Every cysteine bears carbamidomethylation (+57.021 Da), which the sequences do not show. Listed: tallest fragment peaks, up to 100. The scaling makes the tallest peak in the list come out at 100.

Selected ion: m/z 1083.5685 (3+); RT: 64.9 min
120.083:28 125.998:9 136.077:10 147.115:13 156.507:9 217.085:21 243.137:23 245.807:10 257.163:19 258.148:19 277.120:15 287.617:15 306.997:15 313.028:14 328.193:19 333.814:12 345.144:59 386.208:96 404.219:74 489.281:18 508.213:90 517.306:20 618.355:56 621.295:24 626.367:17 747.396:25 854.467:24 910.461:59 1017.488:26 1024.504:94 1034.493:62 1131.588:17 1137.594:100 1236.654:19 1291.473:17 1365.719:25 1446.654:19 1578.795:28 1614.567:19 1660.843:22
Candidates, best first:
1. SEKYISENILVLDIFFEALNYETIEQK | probable
Modified residues: none
Elemental formula: C150H230N32O48
Calculated mass: 3247.6540 Da
Mass error: +9.1 ppm
Matched intensity: 63%
Bond coverage: 9 of 26
Taxon: Homo sapiens
Ions assigned:
y1 147.115
y3 404.219
y4 517.306
y5 618.355
y6 747.396
y7 910.461
y8 1024.504
y9 1137.594
b2 217.085
y2-H2O 257.163
y2-NH3 258.148
y3-H2O 386.208
int IE 243.137
int FE 277.120
int VLD 328.193
int LDIF 489.281
int NYET 508.213
imm. F 120.083
imm. Y 136.077

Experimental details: Sample: Homo sapiens. The protease used was trypsin. The fragments were produced by HCD.